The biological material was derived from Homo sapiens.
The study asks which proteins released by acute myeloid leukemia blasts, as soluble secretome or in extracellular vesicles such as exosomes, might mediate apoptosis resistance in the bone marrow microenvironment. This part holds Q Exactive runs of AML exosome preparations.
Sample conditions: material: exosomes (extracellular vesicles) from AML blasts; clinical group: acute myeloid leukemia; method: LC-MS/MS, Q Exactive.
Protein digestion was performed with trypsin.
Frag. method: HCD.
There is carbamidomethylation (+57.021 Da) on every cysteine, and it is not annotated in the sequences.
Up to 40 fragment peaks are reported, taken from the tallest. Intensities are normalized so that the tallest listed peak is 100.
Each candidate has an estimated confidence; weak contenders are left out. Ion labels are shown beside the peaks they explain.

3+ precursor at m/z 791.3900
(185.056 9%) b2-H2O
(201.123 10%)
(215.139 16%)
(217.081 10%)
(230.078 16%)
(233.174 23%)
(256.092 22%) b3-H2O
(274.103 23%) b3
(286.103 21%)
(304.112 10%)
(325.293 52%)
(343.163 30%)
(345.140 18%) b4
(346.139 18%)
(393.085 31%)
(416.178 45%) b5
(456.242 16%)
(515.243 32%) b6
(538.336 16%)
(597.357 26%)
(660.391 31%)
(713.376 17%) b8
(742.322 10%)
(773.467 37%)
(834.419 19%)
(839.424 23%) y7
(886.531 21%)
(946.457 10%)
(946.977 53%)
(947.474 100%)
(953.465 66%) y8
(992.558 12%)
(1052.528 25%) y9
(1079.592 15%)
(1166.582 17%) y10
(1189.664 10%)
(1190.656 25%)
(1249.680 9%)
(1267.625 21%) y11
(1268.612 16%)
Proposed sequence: DSAAAVVVYDITNVNSFQQTTK with an M+1 precursor (medium) / DSAAAVVVYDITN(deam)VNSFQQTTK (very low)
Deamidation and a 13C precursor both add about 1 Da.